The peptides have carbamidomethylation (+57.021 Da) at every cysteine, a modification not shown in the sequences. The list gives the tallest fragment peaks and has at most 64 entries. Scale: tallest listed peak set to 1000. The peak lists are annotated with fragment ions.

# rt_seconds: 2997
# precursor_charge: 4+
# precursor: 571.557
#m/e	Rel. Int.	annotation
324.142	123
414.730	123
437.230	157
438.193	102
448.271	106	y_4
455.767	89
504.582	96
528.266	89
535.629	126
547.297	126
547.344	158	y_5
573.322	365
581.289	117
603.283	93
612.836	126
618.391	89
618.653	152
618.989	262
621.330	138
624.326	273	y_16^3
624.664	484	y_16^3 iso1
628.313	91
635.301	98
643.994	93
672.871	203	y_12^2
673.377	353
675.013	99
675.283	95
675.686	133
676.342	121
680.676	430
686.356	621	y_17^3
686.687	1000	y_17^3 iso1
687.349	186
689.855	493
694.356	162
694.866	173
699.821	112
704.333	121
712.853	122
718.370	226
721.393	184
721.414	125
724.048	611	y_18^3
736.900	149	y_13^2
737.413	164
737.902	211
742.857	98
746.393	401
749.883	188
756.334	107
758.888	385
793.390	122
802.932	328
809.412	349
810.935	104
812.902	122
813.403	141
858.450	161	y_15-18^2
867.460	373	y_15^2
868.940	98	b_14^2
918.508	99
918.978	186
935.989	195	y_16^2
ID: ILWHNFQGNLRDEIVISTK - 90%
Modified residues: none
Elemental formula: C104H163N29O29
Matched intensity: 34%
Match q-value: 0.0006
Observed mass: 2282.199 Da

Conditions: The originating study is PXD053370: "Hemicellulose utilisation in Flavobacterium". The sample comes from Flavobacterium sp. F52. Cultures harvested at mid-late growth, lysed by boiling in LDS buffer, single SDS-PAGE gel band excised, reduced/alkylated, trypsin digested; nanoLC-ESI-MS/MS on Orbitrap Fusion, 60 min gradient, 25 cm column; MaxQuant LFQ. Conditions of this sample: strain: DSM2064 (UW101); material: whole cells; medium: minimal A medium with glucose. Enzymatic digestion was performed using trypsin. The instrument was Orbitrap Fusion.